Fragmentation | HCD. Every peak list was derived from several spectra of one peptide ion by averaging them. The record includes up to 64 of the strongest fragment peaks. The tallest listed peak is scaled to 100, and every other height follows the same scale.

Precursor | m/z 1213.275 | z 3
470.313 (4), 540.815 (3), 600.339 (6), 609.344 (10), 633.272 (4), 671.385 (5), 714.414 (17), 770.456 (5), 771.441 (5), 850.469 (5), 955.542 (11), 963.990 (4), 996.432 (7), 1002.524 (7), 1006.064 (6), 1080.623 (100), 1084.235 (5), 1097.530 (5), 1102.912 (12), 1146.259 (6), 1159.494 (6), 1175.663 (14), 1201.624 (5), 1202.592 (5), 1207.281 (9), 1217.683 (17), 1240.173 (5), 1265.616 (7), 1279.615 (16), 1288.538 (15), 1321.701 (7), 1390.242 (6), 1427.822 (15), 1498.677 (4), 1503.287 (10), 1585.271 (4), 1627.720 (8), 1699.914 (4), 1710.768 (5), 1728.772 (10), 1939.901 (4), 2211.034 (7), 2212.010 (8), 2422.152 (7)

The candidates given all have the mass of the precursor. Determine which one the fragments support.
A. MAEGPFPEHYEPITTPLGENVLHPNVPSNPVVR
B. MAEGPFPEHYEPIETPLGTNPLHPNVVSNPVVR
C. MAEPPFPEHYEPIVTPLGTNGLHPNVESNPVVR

Choice B (MAEGPFPEHYEPIETPLGTNPLHPNVVSNPVVR). Per candidate, the matched b and y ions number 16 for A, 27 for B and 2 for C.

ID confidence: firm
Peak annotations:
470.313 → y4
540.815 → y10^2
600.339 → y11-H2O^2
609.344 → y11^2
633.272 → b6
671.385 → y6
714.414 → y13^2
770.456 → y7
771.441 → y14^2
850.469 → y16^2
955.542 → y18^2
996.432 → b9
1006.064 → y19^2
1080.623 → y10
1102.912 → y30^3
1159.494 → b10
1175.663 → y22^2
1207.281 → precursor-H2O^3
1217.683 → y11
1240.173 → y23^2
1279.615 → b23^2
1288.538 → b11
1321.701 → y24^2
1390.242 → y25^2
1427.822 → y13
1498.677 → b13
1503.287 → y27^2
1627.720 → b14
1710.768 → b15-H2O
1728.772 → b15
2211.034 → b20
2212.010 → b20 iso1